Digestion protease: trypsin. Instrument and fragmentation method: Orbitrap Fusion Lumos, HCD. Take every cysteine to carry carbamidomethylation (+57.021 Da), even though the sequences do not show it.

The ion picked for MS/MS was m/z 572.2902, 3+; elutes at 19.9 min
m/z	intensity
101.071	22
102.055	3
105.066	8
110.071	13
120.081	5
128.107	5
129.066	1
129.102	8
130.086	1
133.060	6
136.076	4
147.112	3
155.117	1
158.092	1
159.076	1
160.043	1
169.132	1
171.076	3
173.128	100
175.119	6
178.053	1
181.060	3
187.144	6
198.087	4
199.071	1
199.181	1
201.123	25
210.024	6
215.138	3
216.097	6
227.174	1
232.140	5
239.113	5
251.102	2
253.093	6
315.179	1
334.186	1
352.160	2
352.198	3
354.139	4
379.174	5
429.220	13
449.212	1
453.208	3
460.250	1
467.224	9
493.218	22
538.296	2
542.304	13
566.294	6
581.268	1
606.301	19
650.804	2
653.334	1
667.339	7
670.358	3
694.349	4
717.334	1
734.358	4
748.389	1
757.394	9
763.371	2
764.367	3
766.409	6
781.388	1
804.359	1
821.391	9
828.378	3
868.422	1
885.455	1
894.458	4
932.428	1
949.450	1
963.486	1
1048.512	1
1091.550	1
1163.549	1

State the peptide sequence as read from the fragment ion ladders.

The precursor is at m/z 572.2902, its charge is 3+, and its neutral mass is 1713.849 Da.

The y ions, taken from the C-terminus, build up from water plus a proton (19.018):
y1 175.119: +156.101 = R
y2 232.140: +57.021 = G
y3 379.174: +147.034 = M(+15.99)
y4 493.218: +114.044 = N
y5 606.301: +113.083 = L/I
y6 734.358: +128.057 = Q
y7 821.391: +87.033 = S
y8 949.450: +128.059 = Q
y9 1048.512: +99.062 = V
y10 1163.549: +115.037 = D
Remaining mass between the last y ion and MH+: 551.31 = an unread stretch

b fragments, read from the N-terminus, starting with one proton (1.007):
b2 201.123: +200.116 = a gap consistent with L/I + S, or T + V
b ion 667.339: +466.216 = an unread stretch
b ion 766.409: +99.070 = V
b ion 894.458: +128.049 = Q

From b 201.123, y 1163.549 and the neutral mass: 351.19 = an unread stretch

Together the steps give [gap 200.116][gap 351.19]DVQSQLNM[+15.9949]GR, with each open stretch written as its mass. Mass does not tell L from I, so L stands for either.

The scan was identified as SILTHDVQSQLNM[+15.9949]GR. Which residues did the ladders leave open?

The gap of 200.116 is SI, calculated 200.116.
The gap of 351.19 is LTH, calculated 351.191.
The peptide's calculated mass is 1713.847 Da.

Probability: 0.99
Fragment matches:
- 175.119: y1
- 232.140: y2
- 379.174: y3
- 493.218: y4
- 606.301: y5
- 734.358: y6
- 821.391: y7
- 949.450: y8
- 1048.512: y9
- 1163.549: y10
- 650.804: y11++
- 201.123: b2
- 667.339: b6
- 766.409: b7
- 894.458: b8
- 158.092: y1-NH3
- 315.179: y3-CH4SO
- 429.220: y4-CH4SO
- 542.304: y5-CH4SO
- 670.358: y6-CH4SO
- 717.334: y6-NH3
- 757.394: y7-CH4SO
- 804.359: y7-NH3
- 885.455: y8-CH4SO
- 932.428: y8-NH3
- 963.486: b9-H2O
- 1091.550: b10-H2O
- 173.128: a2
- 187.144: internal-LT-CO
- 198.087: internal-QS-H2O
- 199.181: internal-IL-CO
- 215.138: internal-LT
- 216.097: internal-QS
- 227.174: internal-IL
- 239.113: internal-TH
- 253.093: internal-HD
- 334.186: internal-LTH-H2O
- 352.160: internal-HDV
- 352.198: internal-LTH
- 354.139: internal-THD
- 453.208: internal-THDV
- 467.224: internal-LTHD
- 101.071: immonium Q
- 110.071: immonium H